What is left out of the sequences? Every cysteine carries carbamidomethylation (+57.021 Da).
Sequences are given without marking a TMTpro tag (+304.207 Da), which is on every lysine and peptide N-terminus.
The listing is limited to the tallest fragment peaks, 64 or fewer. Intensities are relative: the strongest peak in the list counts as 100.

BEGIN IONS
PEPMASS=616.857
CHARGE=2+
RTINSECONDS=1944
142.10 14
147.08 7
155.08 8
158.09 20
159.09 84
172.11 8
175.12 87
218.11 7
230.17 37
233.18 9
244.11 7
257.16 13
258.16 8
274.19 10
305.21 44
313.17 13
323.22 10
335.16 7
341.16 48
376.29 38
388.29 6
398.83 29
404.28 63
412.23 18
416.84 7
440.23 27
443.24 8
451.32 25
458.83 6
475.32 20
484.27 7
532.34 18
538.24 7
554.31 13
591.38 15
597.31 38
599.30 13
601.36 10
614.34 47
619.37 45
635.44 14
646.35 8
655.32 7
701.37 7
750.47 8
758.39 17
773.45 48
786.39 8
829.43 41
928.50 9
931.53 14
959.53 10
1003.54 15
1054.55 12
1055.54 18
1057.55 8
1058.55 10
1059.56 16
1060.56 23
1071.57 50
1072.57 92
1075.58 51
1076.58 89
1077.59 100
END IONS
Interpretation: VAGSPGWVR 99%
Molecular formula: C50[13C]7H90N14[15N]2O14
Theoretical neutral mass: 1231.6998 Da
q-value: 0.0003
Protein match: Amino acid transporter heavy chain SLC3A2 (Slc3a2, Q794F9)
Position in protein: 65-73
Taxon: Rattus norvegicus
Neutral mass: 1231.699 Da
Residues the ladder does not order: P5-G6
Assigned peaks: 175.12 y1; 274.19 y2; 614.34 y5; 701.37 y6; 758.39 y7; 829.43 y8; 404.28 b1; 475.32 b2; 532.34 b3; 619.37 b4; 773.45 b6; 959.53 b7; 158.09 y1-NH3; 257.16 y2-NH3; 443.24 y3-NH3; 597.31 y5-NH3; 601.36 b4-H2O; 376.29 a1; 591.38 a4; 931.53 a7; 341.16 internal PGW; 440.23 internal PGWV; 159.09 imm(W); 305.21 whole tag

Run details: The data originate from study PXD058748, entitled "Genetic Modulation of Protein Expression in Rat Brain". Taxon: Rattus norvegicus. Sample details: material: whole brain. The protease used was trypsin. Instrument = Orbitrap Fusion; fragmentation = HCD.